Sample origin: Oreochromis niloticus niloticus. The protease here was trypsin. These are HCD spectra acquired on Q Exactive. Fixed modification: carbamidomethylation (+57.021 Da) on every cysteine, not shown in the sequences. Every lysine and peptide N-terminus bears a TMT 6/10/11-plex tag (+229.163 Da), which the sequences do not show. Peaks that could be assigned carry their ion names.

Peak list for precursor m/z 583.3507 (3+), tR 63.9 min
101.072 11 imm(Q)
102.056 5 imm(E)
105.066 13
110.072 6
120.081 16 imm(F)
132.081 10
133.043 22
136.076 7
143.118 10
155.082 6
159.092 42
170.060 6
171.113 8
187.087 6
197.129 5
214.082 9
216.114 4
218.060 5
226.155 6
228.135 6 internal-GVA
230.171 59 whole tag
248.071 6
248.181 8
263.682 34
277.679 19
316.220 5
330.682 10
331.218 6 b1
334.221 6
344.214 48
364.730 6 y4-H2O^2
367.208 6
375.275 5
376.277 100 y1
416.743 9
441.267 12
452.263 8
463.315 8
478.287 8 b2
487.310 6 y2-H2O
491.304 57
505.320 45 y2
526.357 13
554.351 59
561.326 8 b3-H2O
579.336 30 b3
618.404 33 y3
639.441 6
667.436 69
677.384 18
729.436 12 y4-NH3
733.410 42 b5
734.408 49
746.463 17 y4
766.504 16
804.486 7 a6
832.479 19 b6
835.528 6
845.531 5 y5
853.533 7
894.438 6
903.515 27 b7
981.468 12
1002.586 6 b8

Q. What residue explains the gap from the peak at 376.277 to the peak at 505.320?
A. The separation is 129.043, consistent with glutamate (E) at residue mass 129.043.

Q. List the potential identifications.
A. {"TFTPGVAVQLEK": "99%"}

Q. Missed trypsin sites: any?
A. None.